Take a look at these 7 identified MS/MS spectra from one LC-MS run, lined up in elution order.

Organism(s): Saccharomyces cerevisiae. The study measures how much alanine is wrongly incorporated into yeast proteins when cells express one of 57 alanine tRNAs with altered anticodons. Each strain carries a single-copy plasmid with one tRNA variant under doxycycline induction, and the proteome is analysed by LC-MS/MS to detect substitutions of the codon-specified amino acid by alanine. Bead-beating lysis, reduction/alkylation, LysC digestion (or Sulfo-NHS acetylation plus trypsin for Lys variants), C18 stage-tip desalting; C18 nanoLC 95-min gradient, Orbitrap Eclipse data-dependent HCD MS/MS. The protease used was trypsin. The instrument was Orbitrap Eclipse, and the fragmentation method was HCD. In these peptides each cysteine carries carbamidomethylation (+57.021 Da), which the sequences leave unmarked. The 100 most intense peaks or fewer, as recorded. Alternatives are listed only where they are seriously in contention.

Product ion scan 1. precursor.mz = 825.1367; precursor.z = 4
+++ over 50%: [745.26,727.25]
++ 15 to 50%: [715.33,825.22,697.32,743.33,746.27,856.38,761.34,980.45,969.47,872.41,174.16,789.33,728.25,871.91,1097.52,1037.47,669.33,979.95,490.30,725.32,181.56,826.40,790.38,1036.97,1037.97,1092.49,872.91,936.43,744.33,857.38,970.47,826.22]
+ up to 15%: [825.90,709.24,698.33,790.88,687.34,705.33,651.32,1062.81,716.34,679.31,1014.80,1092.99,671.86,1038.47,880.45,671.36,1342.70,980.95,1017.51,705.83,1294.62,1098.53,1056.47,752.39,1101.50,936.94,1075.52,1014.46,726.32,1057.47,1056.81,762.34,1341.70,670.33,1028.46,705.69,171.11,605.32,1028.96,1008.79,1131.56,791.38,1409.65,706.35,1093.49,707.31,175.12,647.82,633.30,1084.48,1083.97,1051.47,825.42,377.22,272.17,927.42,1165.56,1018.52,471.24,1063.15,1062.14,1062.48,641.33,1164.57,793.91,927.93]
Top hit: LGSPDRDDIQQNSEYK[Acetyl]DYNHQFDITTR
Estimated probability: 99%
Elemental formula: C140H209N41O52
Calculated monoisotopic mass: 3296.4970 Da
Share of listed intensity explained: 42%
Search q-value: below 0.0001
Fragment assignments: 856.38: b8; 980.45: y15++ iso1; 969.47: b9; 872.41: y13++ iso1; 871.91: y13++; 1097.52: b10; 1037.47: y16++ iso1; 979.95: y15++; 490.30: y4; 790.38: y12++; 1036.97: y16++; 1037.97: y16++ iso2; 1092.49: y17-NH3++; 872.91: y13++ iso2; 936.43: y14++; 857.38: b8 iso1; 970.47: b9 iso1; 790.88: y12++ iso1; 705.33: y11++; 1062.81: y26+++ iso2; 1092.99: y17-NH3++ iso1; 1038.47: y16++ iso3; 880.45: y7; 980.95: y15++ iso2; 1017.51: y8; 705.83: y11++ iso1; 1294.62: y10; 1098.53: b10 iso1; 752.39: y6; 936.94: y14++ iso1; 1028.46: y16-NH3++; 171.11: b2; 605.32: y5; 1028.96: y16-NH3++ iso1; 1131.56: y9; 791.38: y12++ iso2; 1409.65: y11; 1093.49: y17-NH3++ iso2; 175.12: y1; 647.82: y10++; 1084.48: b18++ iso1; 1083.97: b18++; 377.22: y3; 927.42: y14-H2O++; 1018.52: y8 iso1; 1063.15: y26+++ iso3; 1062.14: y26+++; 1062.48: y26+++ iso1; 927.93: y14-H2O++ iso1

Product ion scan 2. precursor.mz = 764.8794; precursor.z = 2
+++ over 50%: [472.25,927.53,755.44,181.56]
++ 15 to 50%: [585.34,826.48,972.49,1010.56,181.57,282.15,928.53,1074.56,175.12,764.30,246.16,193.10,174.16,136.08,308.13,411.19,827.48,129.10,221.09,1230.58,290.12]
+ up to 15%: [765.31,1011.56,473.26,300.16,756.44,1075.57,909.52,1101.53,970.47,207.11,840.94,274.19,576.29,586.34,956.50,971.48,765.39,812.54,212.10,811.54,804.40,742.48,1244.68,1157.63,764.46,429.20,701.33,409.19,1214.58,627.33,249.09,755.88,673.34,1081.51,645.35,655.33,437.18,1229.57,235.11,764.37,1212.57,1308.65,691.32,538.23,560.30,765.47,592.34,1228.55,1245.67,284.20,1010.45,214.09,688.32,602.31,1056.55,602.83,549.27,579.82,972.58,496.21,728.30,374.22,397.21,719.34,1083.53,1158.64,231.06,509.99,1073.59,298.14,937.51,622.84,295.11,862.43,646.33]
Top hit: GYSFM[Oxidation]TAK[Acetyl]LPEAR
Estimated probability: 99%
Elemental formula: C68H105N17O21S
Calculated monoisotopic mass: 1527.7392 Da
Share of listed intensity explained: 53%
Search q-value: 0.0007
Fragment assignments: 472.25: y4; 927.53: y8; 755.44: y6; 585.34: y5; 826.48: y7; 1010.56: y9-CH4SO; 928.53: y8 iso1; 1074.56: y9; 175.12: y1; 246.16: y2; 193.10: a2; 136.08: imm(Y); 308.13: b3; 827.48: y7 iso1; 221.09: b2; 290.12: b3-H2O; 1011.56: y9-CH4SO iso1; 473.26: y4 iso1; 756.44: y6 iso1; 1075.57: y9 iso1; 909.52: y8-H2O; 207.11: internal SF-CO; 586.34: y5 iso1; 1157.63: y10-CH4SO; 249.09: internal M[Oxidation]T; 437.18: b4-H2O; 235.11: internal SF; 1308.65: y11; 538.23: b5-CH4SO; 284.20: internal K[Acetyl]L; 602.31: y10-H2O++; 1056.55: y9-H2O; 1158.64: y10-CH4SO iso1; 298.14: internal PEA; 295.11: internal FM[Oxidation]

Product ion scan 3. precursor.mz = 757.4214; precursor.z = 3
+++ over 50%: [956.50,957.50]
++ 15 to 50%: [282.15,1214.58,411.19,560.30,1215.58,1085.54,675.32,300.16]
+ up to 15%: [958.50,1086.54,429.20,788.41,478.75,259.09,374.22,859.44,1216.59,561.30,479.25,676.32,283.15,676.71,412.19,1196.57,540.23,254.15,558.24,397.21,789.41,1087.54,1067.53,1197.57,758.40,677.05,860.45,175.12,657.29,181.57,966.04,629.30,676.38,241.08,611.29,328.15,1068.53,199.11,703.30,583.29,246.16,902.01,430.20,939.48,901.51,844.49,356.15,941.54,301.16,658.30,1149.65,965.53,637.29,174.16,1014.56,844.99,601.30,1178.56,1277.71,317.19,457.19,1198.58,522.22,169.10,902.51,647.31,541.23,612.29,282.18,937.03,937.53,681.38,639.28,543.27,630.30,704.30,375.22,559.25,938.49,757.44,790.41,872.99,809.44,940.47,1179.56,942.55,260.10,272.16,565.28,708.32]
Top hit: VGSPGAGGPLTVQGLK[Acetyl]QHQLQR
Estimated probability: 90%
Elemental formula: C98H164N32O30
Calculated monoisotopic mass: 2269.2291 Da
Share of listed intensity explained: 6%
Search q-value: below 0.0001
Fragment assignments: 676.71: y19+++ iso1; 677.05: y19+++ iso2; 175.12: y1; 966.04: y18++ iso1; 676.38: y19+++; 583.29: b8; 902.01: y16++ iso1; 901.51: y16++; 844.49: y14++; 1149.65: y9; 965.53: y18++; 844.99: y14++ iso1; 1277.71: y10; 902.51: y16++ iso2; 937.03: y17++; 937.53: y17++ iso1; 681.38: y5; 872.99: y15++; 809.44: y6; 565.28: b8-H2O

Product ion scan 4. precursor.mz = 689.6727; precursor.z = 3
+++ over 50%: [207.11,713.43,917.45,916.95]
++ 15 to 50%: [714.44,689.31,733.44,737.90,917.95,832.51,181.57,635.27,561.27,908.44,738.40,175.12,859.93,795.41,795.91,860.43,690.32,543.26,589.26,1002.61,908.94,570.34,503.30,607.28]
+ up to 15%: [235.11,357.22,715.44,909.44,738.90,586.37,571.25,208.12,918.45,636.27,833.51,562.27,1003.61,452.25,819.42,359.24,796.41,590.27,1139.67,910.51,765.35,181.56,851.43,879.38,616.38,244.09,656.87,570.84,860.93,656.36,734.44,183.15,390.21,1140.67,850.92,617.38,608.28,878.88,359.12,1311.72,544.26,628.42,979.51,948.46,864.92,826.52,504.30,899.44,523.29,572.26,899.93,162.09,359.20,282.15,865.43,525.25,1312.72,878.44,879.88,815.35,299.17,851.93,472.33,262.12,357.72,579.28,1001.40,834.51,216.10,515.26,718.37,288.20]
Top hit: SFNEDYGDHK[Acetyl]VFNLALR
Estimated probability: 99%
Elemental formula: C93H135N25O29
Calculated monoisotopic mass: 2065.9858 Da
Share of listed intensity explained: 56%
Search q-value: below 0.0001
Fragment assignments: 207.11: a2; 917.45: y15++ iso1; 916.95: y15++; 733.44: y6; 737.90: y12++; 917.95: y15++ iso2; 832.51: y7; 908.44: y15-NH3++; 738.40: y12++ iso1; 175.12: y1; 859.93: y14++; 795.41: y13++; 795.91: y13++ iso1; 860.43: y14++ iso1; 1002.61: y8; 908.94: y15-NH3++ iso1; 570.34: y9++; 235.11: b2; 909.44: y15-NH3++ iso2; 738.90: y12++ iso2; 586.37: y5; 208.12: a2 iso1; 918.45: y15++ iso3; 833.51: y7 iso1; 1003.61: y8 iso1; 359.24: y3; 796.41: y13++ iso2; 1139.67: y9; 851.43: y14-H2O++ iso1; 244.09: internal NE; 656.87: y11++ iso1; 570.84: y9++ iso1; 860.93: y14++ iso2; 656.36: y11++; 734.44: y6 iso1; 1140.67: y9 iso1; 850.92: y14-H2O++; 359.12: internal NED; 1311.72: y11; 1312.72: y11 iso1; 299.17: internal NLA; 851.93: y14-H2O++ iso2; 472.33: y4; 262.12: internal FN; 834.51: y7 iso2; 216.10: internal NE-CO; 288.20: y2

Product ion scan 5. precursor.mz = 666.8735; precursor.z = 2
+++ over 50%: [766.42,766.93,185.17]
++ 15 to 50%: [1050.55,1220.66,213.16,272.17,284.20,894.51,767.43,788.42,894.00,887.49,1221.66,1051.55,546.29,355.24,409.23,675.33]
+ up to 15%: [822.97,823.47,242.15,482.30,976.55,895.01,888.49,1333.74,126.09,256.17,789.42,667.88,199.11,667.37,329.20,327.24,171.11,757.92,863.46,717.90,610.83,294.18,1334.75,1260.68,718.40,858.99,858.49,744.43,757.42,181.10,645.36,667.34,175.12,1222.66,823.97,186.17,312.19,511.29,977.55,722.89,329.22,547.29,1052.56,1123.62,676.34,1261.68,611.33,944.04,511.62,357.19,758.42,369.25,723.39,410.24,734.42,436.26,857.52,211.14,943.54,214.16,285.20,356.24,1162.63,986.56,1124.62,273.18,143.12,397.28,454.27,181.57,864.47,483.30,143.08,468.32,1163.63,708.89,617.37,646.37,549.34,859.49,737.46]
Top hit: K[Acetyl]WIEAFEVIR
Estimated probability: 90%
Elemental formula: C64H97N15O16
Calculated monoisotopic mass: 1331.7238 Da
Share of listed intensity explained: 6%
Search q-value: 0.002
Fragment assignments: 976.55: y8; 126.09: imm(K(ac)-NH3); 329.20: a2; 863.46: y7; 175.12: y1; 977.55: y8 iso1; 357.19: b2; 734.42: y6; 1162.63: y9; 143.12: a1; 864.47: y7 iso1; 1163.63: y9 iso1

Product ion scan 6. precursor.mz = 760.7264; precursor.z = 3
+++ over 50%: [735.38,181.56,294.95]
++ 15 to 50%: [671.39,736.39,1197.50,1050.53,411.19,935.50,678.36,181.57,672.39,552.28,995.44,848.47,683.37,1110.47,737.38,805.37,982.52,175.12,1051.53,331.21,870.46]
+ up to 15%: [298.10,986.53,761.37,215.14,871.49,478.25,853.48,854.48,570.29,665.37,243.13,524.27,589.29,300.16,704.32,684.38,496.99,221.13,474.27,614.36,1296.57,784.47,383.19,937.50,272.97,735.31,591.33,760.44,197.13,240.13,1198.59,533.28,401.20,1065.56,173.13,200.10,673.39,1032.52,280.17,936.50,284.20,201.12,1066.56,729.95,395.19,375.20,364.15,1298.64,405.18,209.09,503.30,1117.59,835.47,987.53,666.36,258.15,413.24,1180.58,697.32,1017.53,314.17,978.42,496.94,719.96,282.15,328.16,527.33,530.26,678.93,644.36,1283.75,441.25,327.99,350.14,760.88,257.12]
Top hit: ELAQQIK[Acetyl]ETFDSLGSLM[Oxidation]GVR
Estimated probability: 99%
Elemental formula: C98H162N26O34S
Calculated monoisotopic mass: 2279.1467 Da
Share of listed intensity explained: 52%
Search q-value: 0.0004
Fragment assignments: 735.38: y7; 671.39: y7-CH4SO; 736.39: y7 iso1; 1050.53: y10; 935.50: y9; 678.36: y6; 672.39: y7-CH4SO iso1; 552.28: b5-H2O; 848.47: y8; 683.37: b6; 737.38: y7 iso2; 982.52: b8; 175.12: y1; 1051.53: y10 iso1; 331.21: y3; 986.53: y10-CH4SO; 215.14: a2; 478.25: y4; 853.48: b7; 854.48: b7 iso1; 570.29: b5; 665.37: b6-H2O; 243.13: b2; 684.38: b6 iso1; 614.36: y6-CH4SO; 784.47: y8-CH4SO; 383.19: internal K[Acetyl]ET-H2O; 591.33: y5; 240.13: internal SLG-H2O; 533.28: b9-H2O++; 401.20: internal K[Acetyl]ET; 1065.56: b9-H2O; 673.39: y7-CH4SO iso2; 1032.52: y10-H2O; 936.50: y9 iso1; 1066.56: b9-H2O iso1; 364.15: internal TFD; 1298.64: y12; 835.47: b7-H2O; 987.53: y10-CH4SO iso1; 258.15: internal SLG; 413.24: internal IK[Acetyl]E; 314.17: b3; 328.16: internal AQQ; 527.33: y5-CH4SO; 441.25: internal LAQQ; 350.14: internal FDS

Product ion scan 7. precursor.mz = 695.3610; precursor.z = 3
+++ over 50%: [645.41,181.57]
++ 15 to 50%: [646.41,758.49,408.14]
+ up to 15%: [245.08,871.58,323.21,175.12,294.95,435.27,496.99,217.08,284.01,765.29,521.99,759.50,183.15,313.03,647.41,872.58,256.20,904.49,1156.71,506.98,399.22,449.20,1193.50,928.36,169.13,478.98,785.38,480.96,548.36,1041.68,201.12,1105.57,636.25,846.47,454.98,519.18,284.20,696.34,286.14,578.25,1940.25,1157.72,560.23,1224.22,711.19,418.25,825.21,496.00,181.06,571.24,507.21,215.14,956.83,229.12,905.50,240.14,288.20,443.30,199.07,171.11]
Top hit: DEYVEEYDK[Acetyl]LLPIFIR
Estimated probability: 99%
Elemental formula: C98H146N20O30
Calculated monoisotopic mass: 2083.0514 Da
Share of listed intensity explained: 64%
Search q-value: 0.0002
Fragment assignments: 645.41: y5; 646.41: y5 iso1; 758.49: y6; 408.14: b3; 245.08: b2; 871.58: y7; 323.21: y5++; 175.12: y1; 435.27: y3; 217.08: a2; 765.29: b6; 759.50: y6 iso1; 647.41: y5 iso2; 872.58: y7 iso1; 256.20: internal K[Acetyl]L-CO; 1156.71: y9; 399.22: internal DK[Acetyl]L; 449.20: internal YDK[Acetyl]; 928.36: b7; 548.36: y4; 1041.68: y8; 201.12: internal VE-CO; 636.25: b5; 284.20: internal K[Acetyl]L; 286.14: internal DK[Acetyl]; 578.25: internal EYDK[Acetyl]; 1157.72: y9 iso1; 418.25: y3-NH3; 507.21: b4; 229.12: internal VE; 288.20: y2